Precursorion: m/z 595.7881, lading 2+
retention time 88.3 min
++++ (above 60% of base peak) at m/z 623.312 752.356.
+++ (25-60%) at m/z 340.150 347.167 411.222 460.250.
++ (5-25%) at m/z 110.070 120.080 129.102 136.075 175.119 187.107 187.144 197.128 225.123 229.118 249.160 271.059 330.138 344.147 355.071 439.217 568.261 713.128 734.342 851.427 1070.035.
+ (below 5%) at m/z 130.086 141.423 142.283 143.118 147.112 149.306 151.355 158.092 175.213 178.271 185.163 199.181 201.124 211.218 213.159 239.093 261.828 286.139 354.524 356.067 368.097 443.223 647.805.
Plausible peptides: {"[-17.0265]-QIDVEYIGDR": "99%"}
PTMs: cyclisation to pyroglutamate on the N-terminus
Chemical formula: C52H79N13O19
Theoretical neutral mass: 1189.5615 Da
Precursor error: +0.1 ppm
Matched intensity: 76%
Bond coverage: 7 of 9
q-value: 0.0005
Protein match: ADF-H domain-containing protein (g.13222, A0A1B6F2Z6)
Stretches of unproven order: Q1-I2, G8-D9
Explained peaks: 136.08 immonium Y, 158.09 y1-NH3, 175.12 y1, 197.13 a2, 201.12 int(ID-CO), 225.12 b2, 229.12 int(ID), 286.14 int(IGD), 330.14 y3-NH3, 340.15 b3, 344.15 int(DVE), 347.17 y3, 411.22 a4, 439.22 b4, 443.22 y4-NH3, 460.25 y4, 568.26 b5, 623.31 y5, 734.34 y6-H2O, 752.36 y6, 851.43 y7

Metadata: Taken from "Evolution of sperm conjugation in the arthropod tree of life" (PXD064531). The study traces how sperm conjugation evolved across arthropods and uses comparative proteomics of spermatostyles (sperm conjugate structures) from true bugs to test for molecular convergence with beetles. Spermatostyles pooled from several males were prepared in two replicate samples per species, each split into four gel slices. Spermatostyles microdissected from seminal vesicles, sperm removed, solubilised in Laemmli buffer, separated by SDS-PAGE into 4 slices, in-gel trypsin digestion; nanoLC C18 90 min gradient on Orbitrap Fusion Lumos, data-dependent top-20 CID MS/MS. enzyme=trypsin. Acquired on Orbitrap Fusion Lumos.